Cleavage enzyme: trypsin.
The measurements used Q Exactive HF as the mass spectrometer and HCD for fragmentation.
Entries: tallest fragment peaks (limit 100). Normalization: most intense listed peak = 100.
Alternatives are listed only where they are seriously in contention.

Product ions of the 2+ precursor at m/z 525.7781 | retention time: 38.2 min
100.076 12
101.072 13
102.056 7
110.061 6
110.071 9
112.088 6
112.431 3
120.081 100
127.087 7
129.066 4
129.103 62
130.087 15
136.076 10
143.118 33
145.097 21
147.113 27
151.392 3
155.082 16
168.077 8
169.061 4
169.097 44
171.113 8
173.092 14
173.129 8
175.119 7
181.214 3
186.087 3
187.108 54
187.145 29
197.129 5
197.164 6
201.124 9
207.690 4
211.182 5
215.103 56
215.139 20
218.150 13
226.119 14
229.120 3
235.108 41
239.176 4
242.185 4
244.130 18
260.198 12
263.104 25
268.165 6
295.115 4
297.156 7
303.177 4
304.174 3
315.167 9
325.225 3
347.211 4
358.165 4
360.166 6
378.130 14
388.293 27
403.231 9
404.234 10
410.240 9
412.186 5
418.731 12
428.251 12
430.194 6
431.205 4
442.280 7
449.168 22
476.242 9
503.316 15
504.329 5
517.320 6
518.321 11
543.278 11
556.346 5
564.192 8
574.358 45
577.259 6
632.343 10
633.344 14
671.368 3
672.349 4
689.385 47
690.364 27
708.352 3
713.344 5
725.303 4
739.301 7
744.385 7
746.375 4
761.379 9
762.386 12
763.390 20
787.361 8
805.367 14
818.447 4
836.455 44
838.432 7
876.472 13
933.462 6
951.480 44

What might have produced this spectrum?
{"VDFDADKLK": "99%"}

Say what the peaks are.
120.081 [imm F], 129.103 [y1-H2O], 130.087 [y1-NH3], 147.113 [y1], 187.108 [a2], 215.103 [b2], 242.185 [y2-H2O], 260.198 [y2], 315.167 [int. ADK], 378.130 [int. DFD], 388.293 [y3], 418.731 [y7^2], 428.251 [int. ADKL], 430.194 [int. DADK], 449.168 [int. DFDA], 476.242 [y8^2], 503.316 [y4], 556.346 [y5-H2O], 574.358 [y5], 671.368 [y6-H2O], 689.385 [y6], 818.447 [y7-H2O], 836.455 [y7], 933.462 [y8-H2O], 951.480 [y8]

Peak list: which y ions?
y1, y2, y3, y4, y5, y6, y7 and y8.